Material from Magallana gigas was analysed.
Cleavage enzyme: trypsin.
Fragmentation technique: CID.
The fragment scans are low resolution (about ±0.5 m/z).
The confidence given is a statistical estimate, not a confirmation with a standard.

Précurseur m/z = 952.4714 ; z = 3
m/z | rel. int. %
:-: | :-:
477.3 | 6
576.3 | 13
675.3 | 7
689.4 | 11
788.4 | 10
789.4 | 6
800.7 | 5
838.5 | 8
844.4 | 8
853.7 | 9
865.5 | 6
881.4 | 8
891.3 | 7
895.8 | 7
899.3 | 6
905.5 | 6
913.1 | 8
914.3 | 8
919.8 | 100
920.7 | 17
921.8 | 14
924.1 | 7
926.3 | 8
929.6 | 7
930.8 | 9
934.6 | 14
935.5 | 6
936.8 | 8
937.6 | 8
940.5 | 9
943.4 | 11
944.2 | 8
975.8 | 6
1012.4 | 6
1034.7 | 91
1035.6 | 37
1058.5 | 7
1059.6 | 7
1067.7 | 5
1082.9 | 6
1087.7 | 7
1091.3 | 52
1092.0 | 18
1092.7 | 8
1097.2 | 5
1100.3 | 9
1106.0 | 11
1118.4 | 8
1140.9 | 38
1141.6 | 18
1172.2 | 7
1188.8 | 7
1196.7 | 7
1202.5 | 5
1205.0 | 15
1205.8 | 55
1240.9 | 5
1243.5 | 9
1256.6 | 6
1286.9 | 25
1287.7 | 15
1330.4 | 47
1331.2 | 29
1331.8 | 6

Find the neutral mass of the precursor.
2854.392 Da, calculated as (m/z − 1.00728) × 3.

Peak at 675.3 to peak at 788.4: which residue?
The peaks are 113.1 apart, matching leucine or isoleucine (L/I) with residue mass 113.1.

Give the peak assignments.
ion	m/z
y6	844.4
y7	943.4
y8	1058.5
y10	1243.5
y15²⁺	929.6
y17²⁺	1034.7
y18²⁺	1091.3
y19²⁺	1140.9
y20²⁺	1205.0
y21²⁺	1286.9
y22²⁺	1330.4
y23³⁺	919.8
b5	576.3
b6	675.3
b7	788.4
b11	1240.9
b7 M+1	789.4
y7 M+1	944.2

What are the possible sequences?
VPSYEVIPLIEC[+57.0215]VLGKDVYNC[+57.0215]MEK (confidence 99%)

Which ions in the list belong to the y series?
y6, y7, y8, y10, y15, y17, y18, y19, y20, y21, y22 and y23.

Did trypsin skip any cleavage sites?
The missed-cleavage count is 1, with no cut after K16.

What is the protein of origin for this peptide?
Transferrin-like domain-containing protein (A0A8W8IMA9), residues 54 to 77 (other genes whose proteins hold it: 2).

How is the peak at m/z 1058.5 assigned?
m/z 1058.5 is labelled y8, which refers to the last 8 residues (DVYNCMEK), charge 1+.